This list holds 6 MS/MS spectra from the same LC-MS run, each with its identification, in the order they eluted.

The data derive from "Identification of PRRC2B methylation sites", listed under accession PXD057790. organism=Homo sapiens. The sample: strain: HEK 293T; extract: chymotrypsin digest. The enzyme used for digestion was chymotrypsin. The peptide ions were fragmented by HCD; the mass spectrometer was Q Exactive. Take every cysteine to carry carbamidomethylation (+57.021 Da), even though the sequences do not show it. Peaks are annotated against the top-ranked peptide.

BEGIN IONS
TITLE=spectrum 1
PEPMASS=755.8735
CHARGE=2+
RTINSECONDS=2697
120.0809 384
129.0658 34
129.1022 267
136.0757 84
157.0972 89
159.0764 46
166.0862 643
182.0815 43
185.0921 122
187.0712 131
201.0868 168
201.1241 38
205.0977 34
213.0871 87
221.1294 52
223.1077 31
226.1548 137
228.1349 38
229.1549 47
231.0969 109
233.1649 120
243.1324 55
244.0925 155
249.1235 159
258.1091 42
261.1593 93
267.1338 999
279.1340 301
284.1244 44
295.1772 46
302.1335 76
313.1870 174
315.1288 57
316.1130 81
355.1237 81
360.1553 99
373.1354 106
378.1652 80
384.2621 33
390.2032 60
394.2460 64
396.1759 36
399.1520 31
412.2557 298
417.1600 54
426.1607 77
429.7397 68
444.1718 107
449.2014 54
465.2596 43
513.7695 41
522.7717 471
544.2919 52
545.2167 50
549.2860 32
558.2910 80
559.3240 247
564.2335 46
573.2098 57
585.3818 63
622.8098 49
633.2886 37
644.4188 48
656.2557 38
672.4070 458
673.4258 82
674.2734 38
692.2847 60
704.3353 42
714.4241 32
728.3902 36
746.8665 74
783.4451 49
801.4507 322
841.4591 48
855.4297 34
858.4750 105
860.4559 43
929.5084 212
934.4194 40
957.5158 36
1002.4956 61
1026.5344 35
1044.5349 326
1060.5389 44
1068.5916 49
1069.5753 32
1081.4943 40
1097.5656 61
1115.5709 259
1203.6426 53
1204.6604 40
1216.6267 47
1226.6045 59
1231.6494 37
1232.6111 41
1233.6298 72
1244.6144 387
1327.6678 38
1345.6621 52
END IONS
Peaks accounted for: 166.0862 is y(1) +F | 267.1338 is y(2) +T | 396.1759 is y(3) +E | 185.0921 is b(2) +SP | 313.1870 is b(3) +K | 412.2557 is b(4) +V | 559.3240 is b(5) +F | 672.4070 is b(6) +I | 801.4507 is b(7) +E | 858.4750 is b(8) +G | 429.7397 is b(8)^2 | 929.5084 is b(9) +A | 465.2596 is b(9)^2 | 1044.5349 is b(10) +D | 522.7717 is b(10)^2 | 1115.5709 is b(11) +A | 558.2910 is b(11)^2 | 1244.6144 is b(12) +E | 622.8098 is b(12)^2 | 1345.6621 is b(13) +T | 249.1235 is y(2)-18 | 378.1652 is y(3)-18 | 449.2014 is y(4)-18 | 564.2335 is y(5)-18 | 692.2847 is y(7)-18 | 934.4194 is y(9)-18 | 295.1772 is b(3)-18 | 394.2460 is b(4)-18 | 783.4451 is b(7)-18 | 1026.5344 is b(10)-18 | 513.7695 is b(10)-18^2 | 1097.5656 is b(11)-18 | 549.2860 is b(11)-18^2 | 1226.6045 is b(12)-18 | 157.0972 is a(2) | 384.2621 is a(4) | 1216.6267 is a(12) | 746.8665 is precursor-18^2 | 129.0658 is int. GA | 159.0764 is int. EG-28 | 187.0712 is int. EG | 201.0868 is int. AE | 213.0871 is int. ET-18 | 226.1548 is int. PK | 231.0969 is int. ET | 233.1649 is int. FI-28 | 243.1324 is int. IE | 244.0925 is int. GAD | 258.1091 is int. EGA | 261.1593 is int. FI | 284.1244 is int. AET-18 | 302.1335 is int. AET | 315.1288 is int. GADA | 316.1130 is int. DAE | 373.1354 is int. EGAD | 390.2032 is int. FIE | 417.1600 is int. DAET | 120.0809 is imm(F)
Top candidate: SPKVFIEGADAETF [99%]
Modified residues: none
Share of listed intensity explained: 77%
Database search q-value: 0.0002
Protein match: Bifunctional glutamate/proline--tRNA ligase (EPRS1, P07814)
Protein positions: 547-560
Species: Homo sapiens
Order taken from the database: S1-P2

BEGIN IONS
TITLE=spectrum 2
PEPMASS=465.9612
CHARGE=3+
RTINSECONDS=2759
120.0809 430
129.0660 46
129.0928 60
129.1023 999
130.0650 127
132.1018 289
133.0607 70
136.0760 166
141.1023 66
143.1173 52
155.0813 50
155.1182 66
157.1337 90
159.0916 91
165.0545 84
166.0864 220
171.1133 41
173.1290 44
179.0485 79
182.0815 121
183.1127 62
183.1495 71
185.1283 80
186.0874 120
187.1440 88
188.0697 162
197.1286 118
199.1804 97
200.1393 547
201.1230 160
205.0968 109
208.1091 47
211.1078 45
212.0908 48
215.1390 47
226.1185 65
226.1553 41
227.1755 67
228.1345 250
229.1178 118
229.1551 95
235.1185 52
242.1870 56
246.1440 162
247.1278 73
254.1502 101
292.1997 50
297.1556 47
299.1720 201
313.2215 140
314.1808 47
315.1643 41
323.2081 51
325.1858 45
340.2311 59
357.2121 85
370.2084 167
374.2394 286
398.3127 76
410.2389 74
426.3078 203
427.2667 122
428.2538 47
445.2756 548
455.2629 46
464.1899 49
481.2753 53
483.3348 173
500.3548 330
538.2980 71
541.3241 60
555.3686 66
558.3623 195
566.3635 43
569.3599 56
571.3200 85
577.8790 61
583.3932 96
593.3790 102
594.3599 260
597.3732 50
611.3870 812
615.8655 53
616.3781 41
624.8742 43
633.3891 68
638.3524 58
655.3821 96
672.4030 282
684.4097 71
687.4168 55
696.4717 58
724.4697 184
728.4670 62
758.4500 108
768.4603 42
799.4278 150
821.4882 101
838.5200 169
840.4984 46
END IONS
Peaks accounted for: 132.1018 is y(1) +L | 246.1440 is y(2) +N | 374.2394 is y(3) +K | 445.2756 is y(4) +A | 558.3623 is y(5) +I | 672.4030 is y(6) +N | 242.1870 is b(2) +KL | 313.2215 is b(3) +A | 426.3078 is b(4) +L | 483.3348 is b(5) +G | 611.3870 is b(6) +Q | 724.4697 is b(7) +I | 838.5200 is b(8) +N | 228.1345 is y(2)-18 | 229.1178 is y(2)-17 | 357.2121 is y(3)-17 | 427.2667 is y(4)-18 | 428.2538 is y(4)-17 | 655.3821 is y(6)-17 | 768.4603 is y(7)-17 | 593.3790 is b(6)-18 | 594.3599 is b(6)-17 | 821.4882 is b(8)-17 | 398.3127 is a(4) | 583.3932 is a(6) | 696.4717 is a(7) | 299.1720 is int. LGQ | 314.1808 is int. AKN | 370.2084 is int. ALGQ
Top candidate: KLALGQINIAKNL [99%]
Modified residues: none
Share of listed intensity explained: 42%
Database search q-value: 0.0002
Protein match: GTP-binding protein 4 (GTPBP4, Q9BZE4)
Protein positions: 93-105
Species: Homo sapiens
Order taken from the database: K1-L2

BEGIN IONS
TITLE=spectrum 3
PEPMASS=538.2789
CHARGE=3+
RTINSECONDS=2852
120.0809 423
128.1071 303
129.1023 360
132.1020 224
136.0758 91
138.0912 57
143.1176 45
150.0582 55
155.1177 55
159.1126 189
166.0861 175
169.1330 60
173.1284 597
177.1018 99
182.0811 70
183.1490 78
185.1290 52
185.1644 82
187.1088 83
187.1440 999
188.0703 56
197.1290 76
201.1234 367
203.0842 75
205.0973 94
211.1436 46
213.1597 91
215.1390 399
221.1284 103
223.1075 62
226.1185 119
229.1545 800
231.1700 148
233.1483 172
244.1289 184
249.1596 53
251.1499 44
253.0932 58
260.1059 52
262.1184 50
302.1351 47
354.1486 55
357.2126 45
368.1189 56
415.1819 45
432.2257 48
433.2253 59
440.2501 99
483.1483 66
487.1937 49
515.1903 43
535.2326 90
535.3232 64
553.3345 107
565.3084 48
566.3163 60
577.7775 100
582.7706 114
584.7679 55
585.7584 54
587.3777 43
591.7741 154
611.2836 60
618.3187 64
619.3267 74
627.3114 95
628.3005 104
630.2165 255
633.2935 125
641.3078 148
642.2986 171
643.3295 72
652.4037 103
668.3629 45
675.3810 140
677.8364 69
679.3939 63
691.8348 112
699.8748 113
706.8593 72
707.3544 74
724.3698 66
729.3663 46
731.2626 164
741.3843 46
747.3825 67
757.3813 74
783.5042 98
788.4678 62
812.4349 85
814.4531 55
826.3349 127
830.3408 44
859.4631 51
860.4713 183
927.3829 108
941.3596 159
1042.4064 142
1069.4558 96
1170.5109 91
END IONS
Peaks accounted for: 132.1020 is y(1) +L | 231.1700 is y(2) +V | 587.3777 is y(5) +DKI | 783.5042 is y(7) +PV | 706.8593 is y(12)^2 | 757.3813 is y(13)^2 +T | 201.1234 is b(2) +VT | 830.3408 is b(7) | 927.3829 is b(8) +P | 691.8348 is b(12)^2 | 213.1597 is y(2)-18 | 173.1284 is a(2) | 120.0809 is imm(F) | 707.3544 is y(12)^2 13C
Top candidate: VTFDDHDPVDKIVL [99%]
Modified residues: none
Share of listed intensity explained: 20%
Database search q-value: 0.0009
Protein match: Heterogeneous nuclear ribonucleoproteins A2/B1 (HNRNPA2B1, P22626)
Protein positions: 158-171
Species: Homo sapiens
Order taken from the database: F3-D7, D10-I12

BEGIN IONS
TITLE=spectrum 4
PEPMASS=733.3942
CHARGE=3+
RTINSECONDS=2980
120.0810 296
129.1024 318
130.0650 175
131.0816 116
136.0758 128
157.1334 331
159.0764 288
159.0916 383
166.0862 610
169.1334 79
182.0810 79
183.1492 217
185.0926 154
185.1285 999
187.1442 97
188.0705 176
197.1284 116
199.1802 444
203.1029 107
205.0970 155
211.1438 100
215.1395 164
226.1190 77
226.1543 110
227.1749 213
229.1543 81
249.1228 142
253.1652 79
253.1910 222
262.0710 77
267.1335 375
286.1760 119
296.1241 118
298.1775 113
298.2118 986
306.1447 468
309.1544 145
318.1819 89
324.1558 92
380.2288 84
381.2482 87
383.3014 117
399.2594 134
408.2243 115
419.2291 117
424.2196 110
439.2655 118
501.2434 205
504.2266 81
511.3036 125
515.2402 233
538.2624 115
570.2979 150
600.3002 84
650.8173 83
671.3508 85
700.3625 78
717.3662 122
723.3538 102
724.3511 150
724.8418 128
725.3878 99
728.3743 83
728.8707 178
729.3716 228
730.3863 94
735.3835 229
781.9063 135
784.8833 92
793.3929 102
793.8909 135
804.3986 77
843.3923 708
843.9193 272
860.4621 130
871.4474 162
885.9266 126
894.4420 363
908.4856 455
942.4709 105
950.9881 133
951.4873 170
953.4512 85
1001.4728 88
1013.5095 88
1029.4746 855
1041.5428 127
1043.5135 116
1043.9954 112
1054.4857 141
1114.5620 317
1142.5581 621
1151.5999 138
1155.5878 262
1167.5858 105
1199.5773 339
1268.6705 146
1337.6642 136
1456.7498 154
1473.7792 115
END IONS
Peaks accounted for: 182.0810 is y(1) +Y | 296.1241 is y(2) +N | 424.2196 is y(3) +K | 538.2624 is y(4) +N | 871.4474 is y(7) +HPV | 1041.5428 is y(9) +GL | 1155.5878 is y(10) +N | 1268.6705 is y(11) +I | 700.3625 is y(12)^2 +M | 1456.7498 is y(13) +G | 728.8707 is y(13)^2 | 793.3929 is y(14)^2 +E | 843.9193 is y(15)^2 +T | 894.4420 is y(16)^2 +T | 950.9881 is y(17)^2 +I | 185.1285 is b(2) +LA | 298.2118 is b(3) +I | 784.8833 is y(14)-17^2 | 885.9266 is y(16)-17^2 | 942.4709 is y(17)-17^2 | 157.1334 is a(2) | 399.2594 is int. AIIT | 439.2655 is int. PVNK | 136.0758 is imm(Y) | 729.3716 is y(13)^2 13C | 793.8909 is y(14)^2 13C | 951.4873 is y(17)^2 13C
Top candidate: LAIITTEGMINGLHPVNKNY [99%]
Modified residues: none
Share of listed intensity explained: 30%
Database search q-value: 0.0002
Protein match: General transcription factor 3C polypeptide 4 (GTF3C4, Q9UKN8)
Protein positions: 489-508
Species: Homo sapiens
Order taken from the database: L1-A2, G12-L13, H14-V16

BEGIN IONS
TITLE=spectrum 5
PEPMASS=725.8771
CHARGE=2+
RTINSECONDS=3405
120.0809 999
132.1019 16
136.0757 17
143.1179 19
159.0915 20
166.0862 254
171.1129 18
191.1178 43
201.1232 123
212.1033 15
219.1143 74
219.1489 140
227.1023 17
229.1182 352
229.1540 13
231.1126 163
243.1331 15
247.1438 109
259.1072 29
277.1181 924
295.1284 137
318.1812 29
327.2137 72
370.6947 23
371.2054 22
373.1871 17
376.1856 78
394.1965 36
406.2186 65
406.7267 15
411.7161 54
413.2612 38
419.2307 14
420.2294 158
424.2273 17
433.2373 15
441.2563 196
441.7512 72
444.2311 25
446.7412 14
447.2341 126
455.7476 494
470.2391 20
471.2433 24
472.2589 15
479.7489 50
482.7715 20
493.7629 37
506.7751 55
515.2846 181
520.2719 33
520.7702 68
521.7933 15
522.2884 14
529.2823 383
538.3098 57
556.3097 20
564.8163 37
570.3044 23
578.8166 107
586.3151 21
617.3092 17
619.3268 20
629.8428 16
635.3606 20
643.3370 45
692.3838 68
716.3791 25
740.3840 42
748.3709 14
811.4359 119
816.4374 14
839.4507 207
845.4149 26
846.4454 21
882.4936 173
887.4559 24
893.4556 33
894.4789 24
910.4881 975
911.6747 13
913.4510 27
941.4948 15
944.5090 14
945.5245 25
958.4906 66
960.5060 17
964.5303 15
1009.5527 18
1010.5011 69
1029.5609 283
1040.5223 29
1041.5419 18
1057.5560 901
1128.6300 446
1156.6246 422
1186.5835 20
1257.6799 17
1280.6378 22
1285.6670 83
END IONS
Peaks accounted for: 166.0862 is y(1) +F | 295.1284 is y(2) +E | 394.1965 is y(3) +V | 913.4510 is y(8) | 1010.5011 is y(9) +P | 1280.6378 is y(11) +RN | 171.1129 is b(2) +VA | 327.2137 is b(3) +R | 441.2563 is b(4) +N | 538.3098 is b(5) +P | 635.3606 is b(6) +P | 318.1812 is b(6)^2 | 692.3838 is b(7) +G | 839.4507 is b(8) +F | 420.2294 is b(8)^2 | 910.4881 is b(9) +A | 455.7476 is b(9)^2 | 1057.5560 is b(10) +F | 529.2823 is b(10)^2 | 1156.6246 is b(11) +V | 578.8166 is b(11)^2 | 1285.6670 is b(12) +E | 643.3370 is b(12)^2 | 277.1181 is y(2)-18 | 376.1856 is y(3)-18 | 424.2273 is b(4)-17 | 411.7161 is b(8)-17^2 | 893.4556 is b(9)-17 | 446.7412 is b(9)-18^2 | 447.2341 is b(9)-17^2 | 1040.5223 is b(10)-17 | 520.2719 is b(10)-18^2 | 520.7702 is b(10)-17^2 | 570.3044 is b(11)-17^2 | 143.1179 is a(2) | 413.2612 is a(4) | 882.4936 is a(9) | 1029.5609 is a(10) | 1128.6300 is a(11) | 1257.6799 is a(12) | 191.1178 is int. FA-28 | 201.1232 is int. VE-28 | 212.1033 is int. NP | 219.1143 is int. FA | 219.1489 is int. FV-28 | 229.1182 is int. VE | 247.1438 is int. FV | 373.1871 is int. PGFA | 470.2391 is int. PPGFA | 617.3092 is int. PPGFAF | 619.3268 is int. PGFAFV | 120.0809 is imm(F)
Top candidate: VARNPPGFAFVEF [99%]
Modified residues: none
Share of listed intensity explained: 85%
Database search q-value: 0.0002
Protein match: Serine/arginine-rich splicing factor 3 (SRSF3, P84103)
Protein positions: 41-53
Species: Homo sapiens
Order taken from the database: V1-A2

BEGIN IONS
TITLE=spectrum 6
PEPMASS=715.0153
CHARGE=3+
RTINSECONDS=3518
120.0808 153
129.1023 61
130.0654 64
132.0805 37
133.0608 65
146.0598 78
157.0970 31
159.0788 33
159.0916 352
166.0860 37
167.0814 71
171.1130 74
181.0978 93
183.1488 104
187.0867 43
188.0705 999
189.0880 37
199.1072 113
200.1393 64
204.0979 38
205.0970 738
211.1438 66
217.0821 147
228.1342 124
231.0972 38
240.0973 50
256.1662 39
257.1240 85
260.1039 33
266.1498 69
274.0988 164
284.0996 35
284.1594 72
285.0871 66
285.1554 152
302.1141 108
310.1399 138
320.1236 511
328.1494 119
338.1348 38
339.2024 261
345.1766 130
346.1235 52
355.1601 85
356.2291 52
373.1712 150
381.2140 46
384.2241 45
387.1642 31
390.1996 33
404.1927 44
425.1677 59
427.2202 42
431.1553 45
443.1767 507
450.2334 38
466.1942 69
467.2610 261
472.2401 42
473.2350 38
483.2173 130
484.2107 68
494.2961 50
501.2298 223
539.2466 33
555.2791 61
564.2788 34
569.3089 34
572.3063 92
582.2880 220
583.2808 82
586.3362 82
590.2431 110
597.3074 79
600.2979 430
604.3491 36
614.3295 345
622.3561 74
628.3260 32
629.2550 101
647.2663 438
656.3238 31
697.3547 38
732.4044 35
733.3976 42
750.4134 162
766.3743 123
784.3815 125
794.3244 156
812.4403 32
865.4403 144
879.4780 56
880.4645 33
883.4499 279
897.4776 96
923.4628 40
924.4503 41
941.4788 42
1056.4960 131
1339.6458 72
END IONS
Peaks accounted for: 205.0970 is y(1) +W | 320.1236 is y(2) +D | 647.2663 is y(5) +PTE | 217.0821 is b(2) +SE | 373.1712 is b(4) +GV | 501.2298 is b(5) +Q | 600.2979 is b(6) +V | 697.3547 is b(7) +P | 784.3815 is b(8) +S | 883.4499 is b(9) +V | 187.0867 is y(1)-18 | 302.1141 is y(2)-18 | 431.1553 is y(3)-18 | 629.2550 is y(5)-18 | 355.1601 is b(4)-18 | 483.2173 is b(5)-18 | 582.2880 is b(6)-18 | 766.3743 is b(8)-18 | 865.4403 is b(9)-18 | 189.0880 is a(2) | 345.1766 is a(4) | 473.2350 is a(5) | 572.3063 is a(6) | 129.1023 is int. GV-28 | 157.0970 is int. GV | 171.1130 is int. PT-28 | 181.0978 is int. PT-18 | 183.1488 is int. PI-28 | 199.1072 is int. PT | 200.1393 is int. VQ-28 | 211.1438 is int. PI | 228.1342 is int. VQ | 231.0972 is int. TE | 257.1240 is int. QQ | 266.1498 is int. VPS-18 | 284.1594 is int. VPS | 285.1554 is int. GVQ | 310.1399 is int. PTE-18 | 328.1494 is int. PTE | 339.2024 is int. PIQ | 346.1235 is int. TED | 381.2140 is int. PSVP | 384.2241 is int. GVQV | 404.1927 is int. QQF | 443.1767 is int. PTED | 467.2610 is int. PIQQ | 494.2961 is int. PSVPI | 614.3295 is int. PIQQF | 622.3561 is int. PSVPIQ | 120.0808 is imm(F) | 159.0916 is imm(W)
Top candidate: SEGVQVPSVPIQQFPTEDW [99%]
Modified residues: none
Share of listed intensity explained: 68%
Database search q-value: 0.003
Order taken from the database: S1-E2, G3-V4, P10-F14, P15-E17